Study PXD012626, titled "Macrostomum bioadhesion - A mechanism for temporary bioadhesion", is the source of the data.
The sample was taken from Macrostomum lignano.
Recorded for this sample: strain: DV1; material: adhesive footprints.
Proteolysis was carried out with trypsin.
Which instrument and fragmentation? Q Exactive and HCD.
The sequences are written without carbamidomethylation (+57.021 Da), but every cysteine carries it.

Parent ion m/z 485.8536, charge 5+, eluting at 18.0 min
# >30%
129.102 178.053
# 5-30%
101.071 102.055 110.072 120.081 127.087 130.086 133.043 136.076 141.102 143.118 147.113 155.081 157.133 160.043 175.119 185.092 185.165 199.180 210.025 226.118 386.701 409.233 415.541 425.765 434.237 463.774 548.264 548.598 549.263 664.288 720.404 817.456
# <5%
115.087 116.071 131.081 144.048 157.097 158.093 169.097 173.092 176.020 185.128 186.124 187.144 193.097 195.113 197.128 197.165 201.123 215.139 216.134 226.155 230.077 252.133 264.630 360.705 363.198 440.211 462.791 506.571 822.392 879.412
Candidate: KLIADNKPSAHGATAASKDDATSR (probable)
Calculated monoisotopic mass: 2424.2357 Da
Error: -1.7 ppm
Matched intensity: 16%
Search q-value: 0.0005
Order not fixed by the main ion series: K1-K7, P8-A16, S17-K18, T22-S23
Interpreted peaks:
110.07	imm(H)
158.09	y1-NH3
175.12	y1
363.20	y3
434.24	y4
440.21	y8^2
548.26	y17^3
548.60	y17^3 M+1
549.26	y5
664.29	y6
879.41	y8